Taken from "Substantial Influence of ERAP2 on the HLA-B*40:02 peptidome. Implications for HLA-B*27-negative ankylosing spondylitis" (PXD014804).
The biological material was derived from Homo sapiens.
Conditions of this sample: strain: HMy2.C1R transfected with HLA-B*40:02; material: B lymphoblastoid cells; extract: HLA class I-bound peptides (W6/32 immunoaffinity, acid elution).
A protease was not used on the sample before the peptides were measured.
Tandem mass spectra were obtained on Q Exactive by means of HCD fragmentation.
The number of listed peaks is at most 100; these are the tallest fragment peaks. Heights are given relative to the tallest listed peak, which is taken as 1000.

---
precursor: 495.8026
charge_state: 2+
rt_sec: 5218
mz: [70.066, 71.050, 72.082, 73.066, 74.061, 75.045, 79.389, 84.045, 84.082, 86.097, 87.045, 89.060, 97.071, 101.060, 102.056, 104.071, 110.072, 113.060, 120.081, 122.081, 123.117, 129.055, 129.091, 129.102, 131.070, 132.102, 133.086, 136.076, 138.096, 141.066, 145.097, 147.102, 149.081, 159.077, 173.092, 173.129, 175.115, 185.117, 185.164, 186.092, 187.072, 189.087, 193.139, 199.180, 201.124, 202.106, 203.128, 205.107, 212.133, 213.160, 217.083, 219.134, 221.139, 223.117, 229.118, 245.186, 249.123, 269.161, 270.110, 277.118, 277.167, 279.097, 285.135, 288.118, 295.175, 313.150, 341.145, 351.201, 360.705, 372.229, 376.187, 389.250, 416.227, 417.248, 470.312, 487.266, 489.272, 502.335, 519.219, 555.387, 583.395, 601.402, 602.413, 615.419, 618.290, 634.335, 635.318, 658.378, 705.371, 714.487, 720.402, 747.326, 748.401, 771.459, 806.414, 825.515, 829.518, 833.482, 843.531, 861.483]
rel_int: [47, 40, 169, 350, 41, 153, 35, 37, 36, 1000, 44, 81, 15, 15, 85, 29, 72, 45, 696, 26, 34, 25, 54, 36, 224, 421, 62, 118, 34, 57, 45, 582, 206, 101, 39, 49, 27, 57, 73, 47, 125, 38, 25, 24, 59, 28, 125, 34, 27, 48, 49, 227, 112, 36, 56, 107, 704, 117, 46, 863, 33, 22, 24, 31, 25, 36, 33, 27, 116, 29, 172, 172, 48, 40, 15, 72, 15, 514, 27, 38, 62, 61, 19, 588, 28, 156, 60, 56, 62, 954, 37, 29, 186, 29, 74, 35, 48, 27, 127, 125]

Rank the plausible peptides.
FEVILTRI, probability 99%

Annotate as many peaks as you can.
132.102 is y1+; 389.250 is y3+; 502.335 is y4+; 615.419 is y5+; 714.487 is y6+; 843.531 is y7+; 277.118 is b2+; 376.187 is b3+; 489.272 is b4+; 825.515 is y7-H2O+; 249.123 is a2+; 185.164 is VI-CO internal; 201.124 is EV-CO internal; 213.160 is VI internal; 229.118 is EV internal; 72.082 is Imm-V; 74.061 is Imm-T; 84.045 is Imm-E-H2O; 86.097 is Imm-L/I; 102.056 is Imm-E; 120.081 is Imm-F
Apparently also in the isolation window: GETAFAFHL/2 at m/z 496.75, with 187.072 is b2+; 269.161 is y2+; 288.118 is b3+; 416.227 is y3+; 487.266 is y4+; 634.335 is y5+; 705.371 is y6+; 806.414 is y7+